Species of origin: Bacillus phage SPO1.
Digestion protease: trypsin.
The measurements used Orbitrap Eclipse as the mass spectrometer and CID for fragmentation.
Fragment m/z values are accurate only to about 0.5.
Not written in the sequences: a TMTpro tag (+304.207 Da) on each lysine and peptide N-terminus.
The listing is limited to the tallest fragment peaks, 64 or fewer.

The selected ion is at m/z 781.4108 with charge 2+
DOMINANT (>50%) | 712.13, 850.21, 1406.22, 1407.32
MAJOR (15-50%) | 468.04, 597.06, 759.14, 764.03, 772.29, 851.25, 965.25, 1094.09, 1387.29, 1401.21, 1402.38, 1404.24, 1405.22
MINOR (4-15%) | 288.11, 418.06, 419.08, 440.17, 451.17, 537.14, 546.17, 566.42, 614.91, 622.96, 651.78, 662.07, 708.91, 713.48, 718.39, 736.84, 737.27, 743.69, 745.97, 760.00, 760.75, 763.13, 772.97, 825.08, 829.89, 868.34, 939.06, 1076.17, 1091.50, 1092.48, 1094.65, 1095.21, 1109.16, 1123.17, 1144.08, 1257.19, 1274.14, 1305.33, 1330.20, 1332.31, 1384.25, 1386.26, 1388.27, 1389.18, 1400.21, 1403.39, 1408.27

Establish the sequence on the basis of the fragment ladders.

For the precursor at m/z 781.4108 in charge state 2+, the neutral mass is 1560.807 Da.

Series: y; read from: C-terminus; start: water plus a proton (19.018):
y2 288.11: +269.09 = maybe L/I + R; order not shown
y 622.96: +334.85 = a gap (residues unknown)
y 737.27: +114.31 = N
y 850.21: +112.94 = L/I
y 965.25: +115.04 = D
Going from the last y ion to the whole peptide (MH+): 596.56 = maybe E + Y, after taking off the terminal +304.21; order not shown

Here is the b series, read from the N-terminus and starting from a proton (1.007):
b1 468.04: +467.03 = Y with the terminal +304.21
b2 597.06: +129.02 = E
b3 712.13: +115.07 = D
b4 825.08: +112.95 = L/I
b 1387.29: +562.21 = a gap (residues unknown)
The whole peptide (MH+ - H2O) lies 156.51 above the last b ion, matching R

Between the cleavages of b 1387.29 and y 288.11, by the precursor mass: 112.58 = L/I

Putting the steps together: YEDLN[334.85 Da]LR. This is not a full sequence. L = Leu or Ile.

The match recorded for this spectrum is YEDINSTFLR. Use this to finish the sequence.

Gap 334.85 -> STF (335.148)
Calculated mass 1560.811 Da; observed 1560.807 Da.

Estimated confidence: 99%
Interpreted peaks:
* 288.11 = y2
* 622.96 = y5
* 737.27 = y6
* 850.21 = y7
* 965.25 = y8
* 468.04 = b1
* 597.06 = b2
* 712.13 = b3
* 825.08 = b4
* 1387.29 = b9
* 418.06 = y3-NH3
* 440.17 = a1
* 772.29 = parent-H2O++
* 851.25 = y7 13C
* 1388.27 = b9 13C